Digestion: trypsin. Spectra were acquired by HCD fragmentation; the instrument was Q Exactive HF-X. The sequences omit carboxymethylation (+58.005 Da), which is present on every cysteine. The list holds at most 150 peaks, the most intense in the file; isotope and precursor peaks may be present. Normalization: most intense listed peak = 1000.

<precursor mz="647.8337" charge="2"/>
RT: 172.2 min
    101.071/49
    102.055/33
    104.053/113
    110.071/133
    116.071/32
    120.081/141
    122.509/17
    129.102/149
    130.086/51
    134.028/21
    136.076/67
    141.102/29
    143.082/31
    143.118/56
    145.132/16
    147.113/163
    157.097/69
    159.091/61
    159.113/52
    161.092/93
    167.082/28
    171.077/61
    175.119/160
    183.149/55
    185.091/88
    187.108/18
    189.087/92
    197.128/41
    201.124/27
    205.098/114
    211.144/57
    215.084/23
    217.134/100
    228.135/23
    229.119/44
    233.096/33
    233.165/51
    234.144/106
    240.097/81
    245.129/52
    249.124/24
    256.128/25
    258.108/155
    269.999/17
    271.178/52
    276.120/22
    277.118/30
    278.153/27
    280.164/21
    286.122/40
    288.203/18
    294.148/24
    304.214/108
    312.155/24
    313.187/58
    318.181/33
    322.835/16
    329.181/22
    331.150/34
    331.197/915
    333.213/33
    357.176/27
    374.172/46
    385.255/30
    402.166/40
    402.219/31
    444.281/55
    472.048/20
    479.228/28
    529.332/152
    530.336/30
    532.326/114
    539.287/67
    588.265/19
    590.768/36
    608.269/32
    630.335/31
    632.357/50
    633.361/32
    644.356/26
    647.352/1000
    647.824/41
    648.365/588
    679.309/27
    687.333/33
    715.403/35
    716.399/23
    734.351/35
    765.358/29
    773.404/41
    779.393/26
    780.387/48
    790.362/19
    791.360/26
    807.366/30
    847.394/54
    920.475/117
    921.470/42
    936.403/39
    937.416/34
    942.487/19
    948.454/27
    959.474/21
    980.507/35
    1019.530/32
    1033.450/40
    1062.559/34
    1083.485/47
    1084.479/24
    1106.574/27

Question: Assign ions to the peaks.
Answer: 147.113 y1+ +K, 234.144 y2+ +S, 333.213 y3+ +V, 529.332 y5+ +PV, 644.356 y6+ +D, 773.404 y7+ +E, 920.475 y8+ +F, 1019.530 y9+ +V, 1106.574 y10+ +S, 189.087 b2+ +TS, 276.120 b3+ +S, 129.102 y1-H2O+, 130.086 y1-NH3+, 171.077 b2-H2O+, 258.108 b3-H2O+, 357.176 b4-H2O+, 161.092 a2+, 312.155 int DPV, 102.055 imm. E, 120.081 imm. F, 530.336 y5+ isotope, 921.470 y8+ isotope

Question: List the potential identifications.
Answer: TSSVFEDPVVSK (90%)

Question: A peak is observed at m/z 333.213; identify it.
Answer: m/z 333.213 is assigned as y3+, that is, the last 3 residues (VSK), charge 1+.